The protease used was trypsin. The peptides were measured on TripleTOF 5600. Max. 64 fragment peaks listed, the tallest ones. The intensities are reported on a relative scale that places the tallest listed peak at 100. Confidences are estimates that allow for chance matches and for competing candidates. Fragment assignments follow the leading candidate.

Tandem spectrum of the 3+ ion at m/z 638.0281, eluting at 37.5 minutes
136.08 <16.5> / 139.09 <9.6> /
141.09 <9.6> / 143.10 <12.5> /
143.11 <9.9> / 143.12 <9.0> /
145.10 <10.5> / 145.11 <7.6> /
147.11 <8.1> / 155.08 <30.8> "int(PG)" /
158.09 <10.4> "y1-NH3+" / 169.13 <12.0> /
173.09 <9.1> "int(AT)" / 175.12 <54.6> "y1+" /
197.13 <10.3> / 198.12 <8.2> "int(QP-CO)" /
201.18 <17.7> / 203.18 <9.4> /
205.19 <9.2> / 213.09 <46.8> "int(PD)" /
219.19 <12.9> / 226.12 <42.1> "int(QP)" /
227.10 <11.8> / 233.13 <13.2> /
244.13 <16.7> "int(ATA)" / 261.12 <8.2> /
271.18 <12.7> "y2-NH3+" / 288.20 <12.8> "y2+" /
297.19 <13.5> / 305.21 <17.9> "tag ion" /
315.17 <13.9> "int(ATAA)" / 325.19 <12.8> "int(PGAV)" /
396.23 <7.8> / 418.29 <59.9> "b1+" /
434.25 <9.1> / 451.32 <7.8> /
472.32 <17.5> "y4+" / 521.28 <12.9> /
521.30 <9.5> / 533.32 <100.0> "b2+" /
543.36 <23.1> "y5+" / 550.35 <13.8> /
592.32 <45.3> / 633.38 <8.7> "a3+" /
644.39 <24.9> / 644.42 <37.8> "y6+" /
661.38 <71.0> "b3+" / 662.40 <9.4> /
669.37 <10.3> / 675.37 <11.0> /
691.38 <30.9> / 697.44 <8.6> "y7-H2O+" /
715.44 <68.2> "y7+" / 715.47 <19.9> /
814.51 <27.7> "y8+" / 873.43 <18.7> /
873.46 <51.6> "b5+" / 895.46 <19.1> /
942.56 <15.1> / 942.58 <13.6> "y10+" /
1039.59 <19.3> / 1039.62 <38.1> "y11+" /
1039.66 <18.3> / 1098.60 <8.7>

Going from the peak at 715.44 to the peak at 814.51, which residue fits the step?
Gap of 99.07 observed, consistent with residue mass 99.07 for valine (V).

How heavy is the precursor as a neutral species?
The expression (m/z − 1.00728) × 3 evaluates to 1911.062 Da.

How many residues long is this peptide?
Peptide length = 16 residues.

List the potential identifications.
[iTRAQ8plex]-LDQPDPGAVATAAILR [99%]

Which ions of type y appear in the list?
y1, y2, y4, y5, y6, y7, y8, y10 and y11.

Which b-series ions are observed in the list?
b1, b2, b3 and b5.